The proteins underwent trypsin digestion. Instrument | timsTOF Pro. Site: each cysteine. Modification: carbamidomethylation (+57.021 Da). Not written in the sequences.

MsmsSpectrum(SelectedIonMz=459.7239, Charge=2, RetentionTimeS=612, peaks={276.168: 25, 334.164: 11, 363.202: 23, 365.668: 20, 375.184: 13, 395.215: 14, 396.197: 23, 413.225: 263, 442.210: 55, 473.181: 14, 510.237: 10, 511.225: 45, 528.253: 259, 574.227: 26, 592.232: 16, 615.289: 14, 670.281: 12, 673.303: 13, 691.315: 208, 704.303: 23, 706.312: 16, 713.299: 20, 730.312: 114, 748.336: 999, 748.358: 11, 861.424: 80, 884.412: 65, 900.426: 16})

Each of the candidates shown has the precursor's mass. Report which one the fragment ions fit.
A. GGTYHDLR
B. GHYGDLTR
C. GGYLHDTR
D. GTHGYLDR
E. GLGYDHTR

Option E, GLGYDHTR.

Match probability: 0.99
Annotated peaks: y(2) 276.168 | y(3) 413.225 | y(4) 528.253 | y(5) 691.315 | y(6) 748.336 | y(7) 861.424 | y(3)-H2O 395.215 | y(3)-NH3 396.197 | y(4)-H2O 510.237 | y(4)-NH3 511.225 | y(5)-H2O 673.303 | y(6)-H2O 2+ 365.668 | internal-GYDH 473.181